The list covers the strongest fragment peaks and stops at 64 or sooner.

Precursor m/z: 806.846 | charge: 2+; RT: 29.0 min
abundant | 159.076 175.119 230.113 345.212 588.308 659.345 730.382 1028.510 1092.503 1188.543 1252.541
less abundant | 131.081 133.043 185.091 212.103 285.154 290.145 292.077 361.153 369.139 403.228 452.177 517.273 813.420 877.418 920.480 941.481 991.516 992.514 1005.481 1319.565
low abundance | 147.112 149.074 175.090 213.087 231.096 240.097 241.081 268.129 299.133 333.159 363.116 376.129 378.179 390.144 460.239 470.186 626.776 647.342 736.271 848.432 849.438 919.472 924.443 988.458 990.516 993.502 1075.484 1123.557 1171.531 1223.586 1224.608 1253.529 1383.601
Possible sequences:
  SAAMC(+57.02)SQM(+15.99)AAANLDR, 0.99
Modified residues: carbamidomethylation on C5 and oxidation on M8; Formula: C61H105N21O24S3; Intensity explained: 72%; Backbone bonds with an ion: 13 of 14; Source protein: Uncharacterized protein (PANT1444_LOCUS19374, A0A7S0NE89); Taxon: Phaeocystis antarctica; Order taken from the database: S1-A2
Peaks accounted for:
131.08,a2
133.04,imm(C(cam))
159.08,b2
175.12,y1
212.10,b3-H2O
230.11,b3
290.15,y2
292.08,MC(+57.02) internal
333.16,a4
361.15,b4
363.12,AMC(+57.02) internal
376.13,C(+57.02)SQ internal
403.23,y3
517.27,y4
588.31,y5
626.78,y11²⁺
659.35,y6
730.38,y7
736.27,b7
813.42,y8-CH4SO
877.42,y8
941.48,y9-CH4SO
988.46,y9-NH3
1005.48,y9
1028.51,y10-CH4SO
1075.48,y10-NH3
1092.50,y10
1188.54,y11-CH4SO
1252.54,y11

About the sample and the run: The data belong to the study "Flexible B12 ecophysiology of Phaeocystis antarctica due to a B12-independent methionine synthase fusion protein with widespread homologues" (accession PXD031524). organism=Phaeocystis antarctica. Enzyme used for proteolysis: trypsin. These spectra were measured on Q Exactive.